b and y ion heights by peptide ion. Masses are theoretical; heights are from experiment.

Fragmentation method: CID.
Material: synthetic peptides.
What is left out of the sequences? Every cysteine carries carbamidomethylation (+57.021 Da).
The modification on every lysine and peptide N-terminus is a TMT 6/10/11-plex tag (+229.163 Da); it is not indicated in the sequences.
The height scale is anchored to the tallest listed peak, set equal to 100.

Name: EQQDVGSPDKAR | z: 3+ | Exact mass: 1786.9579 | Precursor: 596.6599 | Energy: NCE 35
302.211 (I=14) y3++
359.213 (I=3) b1+
408.250 (I=3) y5++
451.766 (I=2) y6++
480.277 (I=3) y7++
487.271 (I=2) b2+
529.811 (I=100) y8++
587.325 (I=12) y9++
603.414 (I=1) y3+
615.330 (I=1) b3+
715.383 (I=2) y11++
730.357 (I=44) b4+
771.912 (I=3) b10++
807.430 (I=7) b11++
815.494 (I=14) y5+
829.425 (I=2) b5+
886.447 (I=1) b6+
902.526 (I=1) y6+
973.479 (I=2) b7+
1185.558 (I=4) b9+
END

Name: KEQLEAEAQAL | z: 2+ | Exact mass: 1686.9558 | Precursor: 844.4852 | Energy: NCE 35
543.832 (I=5) b5++
579.350 (I=6) b6++
587.428 (I=3) b1+
679.390 (I=23) b8++
716.471 (I=4) b2+
778.938 (I=100) b10++
844.441 (I=1) y8+
957.613 (I=4) b4+
1086.656 (I=7) b5+
1157.693 (I=5) b6+
1286.736 (I=6) b7+
1357.773 (I=7) b8+
END

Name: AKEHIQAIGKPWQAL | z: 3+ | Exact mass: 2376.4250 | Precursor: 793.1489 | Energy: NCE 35
301.207 (I=4) b1+
329.736 (I=1) b2++
331.198 (I=3) y3+
394.258 (I=20) b3++
462.787 (I=63) b4++
514.808 (I=1) y7++
517.277 (I=3) y4+
519.329 (I=46) b5++
571.350 (I=3) y8++
583.358 (I=65) b6++
606.869 (I=4) y9++
614.330 (I=42) y5+
618.877 (I=93) b7++
658.465 (I=12) b2+
670.898 (I=5) y10++
675.419 (I=63) b8++
703.930 (I=16) b9++
727.440 (I=15) y11++
860.491 (I=9) y13++
882.559 (I=100) b10++
924.567 (I=12) b4+
971.588 (I=8) y6+
1024.125 (I=3) b12++
1028.609 (I=55) y7+
1037.651 (I=7) b5+
1039.120 (I=7) y14++
1088.154 (I=3) b13++
1123.672 (I=1) b14++
1141.693 (I=20) y8+
1165.709 (I=5) b6+
1212.730 (I=22) y9+
1236.746 (I=3) b7+
1340.789 (I=20) y10+
1349.831 (I=5) b8+
1406.852 (I=1) b9+
1453.873 (I=7) y11+
1590.932 (I=3) y12+
END

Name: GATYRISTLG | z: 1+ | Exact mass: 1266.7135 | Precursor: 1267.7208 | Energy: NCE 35
358.229 (I=4) b2+
459.276 (I=18) b3+
622.340 (I=26) b4+
646.388 (I=5) y6+
778.441 (I=61) b5+
809.452 (I=28) y7+
891.525 (I=18) b6+
910.499 (I=13) y8+
978.557 (I=11) b7+
981.536 (I=11) y9+
1079.605 (I=32) b8+
1192.689 (I=100) b9+
END

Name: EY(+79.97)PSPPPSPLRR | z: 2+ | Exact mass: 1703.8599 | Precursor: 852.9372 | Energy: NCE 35
331.220 (I=9) y2+
359.213 (I=35) b1+
363.224 (I=2) y6++
411.751 (I=1) y7++
444.304 (I=6) y3+
460.277 (I=9) y8++
541.357 (I=13) y4+
552.320 (I=4) y10++
602.242 (I=46) b2+
628.389 (I=2) y5+
673.834 (I=17) y11++
699.295 (I=6) b3+
725.442 (I=26) y6+
765.881 (I=30) b11++
786.327 (I=36) b4+
822.494 (I=100) y7+
883.380 (I=5) b5+
919.547 (I=61) y8+
980.433 (I=3) b6+
1006.579 (I=4) y9+
1077.486 (I=2) b7+
1103.632 (I=35) y10+
1164.518 (I=6) b8+
1261.570 (I=4) b9+
1346.662 (I=17) y11+
1374.654 (I=4) b10+
1530.755 (I=20) b11+
END

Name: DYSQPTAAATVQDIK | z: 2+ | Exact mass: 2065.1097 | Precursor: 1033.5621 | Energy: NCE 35
345.197 (I=14) b1+
376.276 (I=29) y1+
489.360 (I=72) y2+
502.303 (I=2) y7++
508.260 (I=13) b2+
573.340 (I=3) y9++
595.292 (I=21) b3+
604.387 (I=12) y3+
723.351 (I=63) b4+
732.445 (I=15) y4+
779.936 (I=4) y13++
820.404 (I=6) b5+
831.514 (I=13) y5+
861.467 (I=3) y14++
921.452 (I=12) b6+
932.561 (I=26) y6+
992.489 (I=35) b7+
1003.599 (I=41) y7+
1063.526 (I=16) b8+
1074.636 (I=18) y8+
1134.563 (I=17) b9+
1145.673 (I=24) y9+
1235.611 (I=10) b10+
1246.720 (I=13) y10+
1334.679 (I=7) b11+
1343.773 (I=100) y11+
1462.738 (I=5) b12+
1471.832 (I=3) y12+
1558.864 (I=7) y13+
1577.765 (I=36) b13+
1690.849 (I=18) b14+
1721.927 (I=5) y14+
END

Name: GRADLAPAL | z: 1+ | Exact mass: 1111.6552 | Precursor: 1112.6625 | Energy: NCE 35
443.293 (I=9) b2+
514.330 (I=6) b3+
629.357 (I=100) b4+
742.441 (I=24) b5+
813.478 (I=29) b6+
826.478 (I=2) y8+
910.531 (I=2) b7+
981.568 (I=17) b8+
END

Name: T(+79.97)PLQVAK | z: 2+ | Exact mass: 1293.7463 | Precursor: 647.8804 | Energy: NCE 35
376.276 (I=5) y1+
411.184 (I=40) b1+
447.313 (I=8) y2+
546.381 (I=8) y3+
621.321 (I=6) b3+
674.440 (I=6) y4+
749.380 (I=6) b4+
787.524 (I=1) y5+
848.448 (I=4) b5+
884.577 (I=100) y6+
919.485 (I=2) b6+
END